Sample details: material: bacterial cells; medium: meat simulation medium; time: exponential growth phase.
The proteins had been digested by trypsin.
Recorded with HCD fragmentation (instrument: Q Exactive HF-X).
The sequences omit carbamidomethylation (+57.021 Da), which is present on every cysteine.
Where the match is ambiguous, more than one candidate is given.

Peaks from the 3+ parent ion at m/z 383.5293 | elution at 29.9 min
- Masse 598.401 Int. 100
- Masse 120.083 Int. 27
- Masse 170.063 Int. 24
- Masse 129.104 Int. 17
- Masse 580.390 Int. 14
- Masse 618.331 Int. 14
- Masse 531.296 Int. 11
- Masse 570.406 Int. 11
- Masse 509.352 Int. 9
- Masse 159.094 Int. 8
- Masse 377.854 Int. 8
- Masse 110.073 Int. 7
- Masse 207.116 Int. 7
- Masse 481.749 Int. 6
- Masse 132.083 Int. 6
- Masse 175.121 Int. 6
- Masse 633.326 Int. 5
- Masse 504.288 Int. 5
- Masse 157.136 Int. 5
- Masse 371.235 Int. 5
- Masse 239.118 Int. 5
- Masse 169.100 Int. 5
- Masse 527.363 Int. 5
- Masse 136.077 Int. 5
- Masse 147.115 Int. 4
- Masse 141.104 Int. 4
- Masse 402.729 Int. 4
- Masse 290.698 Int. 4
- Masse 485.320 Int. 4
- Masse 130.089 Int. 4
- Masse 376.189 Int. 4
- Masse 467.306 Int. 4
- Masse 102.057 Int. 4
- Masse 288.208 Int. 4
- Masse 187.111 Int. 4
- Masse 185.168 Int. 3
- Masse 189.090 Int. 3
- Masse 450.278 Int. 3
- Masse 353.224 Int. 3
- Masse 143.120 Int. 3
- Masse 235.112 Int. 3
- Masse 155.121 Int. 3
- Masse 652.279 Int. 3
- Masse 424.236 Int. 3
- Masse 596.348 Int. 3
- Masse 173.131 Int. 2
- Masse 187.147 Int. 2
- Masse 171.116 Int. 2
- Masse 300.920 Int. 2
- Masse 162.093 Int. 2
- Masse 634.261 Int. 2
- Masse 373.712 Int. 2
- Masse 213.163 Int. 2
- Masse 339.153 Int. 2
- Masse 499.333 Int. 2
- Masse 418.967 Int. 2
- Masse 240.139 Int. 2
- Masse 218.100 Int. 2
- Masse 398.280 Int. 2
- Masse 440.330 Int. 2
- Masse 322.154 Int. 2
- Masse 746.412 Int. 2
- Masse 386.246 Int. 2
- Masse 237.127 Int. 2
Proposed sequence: WDTLEKNDK, probability 90%
Modified residues: none
Formula: C50H77N13O18
Calculated monoisotopic mass: 1147.5510 Da
Mass error: +13.1 ppm
Intensity explained: 17%
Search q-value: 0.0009
Protein match: GTPase Der (der, A0A1D2JX04)
Organism: Brochothrix thermosphacta
Residues whose order the peaks leave open: N7-D8
Matched peaks: 102.06 immonium E, 129.10 y1-18, 130.09 y1-17, 147.12 y1, 159.09 immonium W, 373.71 y6^2, 376.19 y3, 377.85 p-17^3, 424.24 y7^2, 481.75 y8^2, 504.29 y4, 633.33 y5, 746.41 y6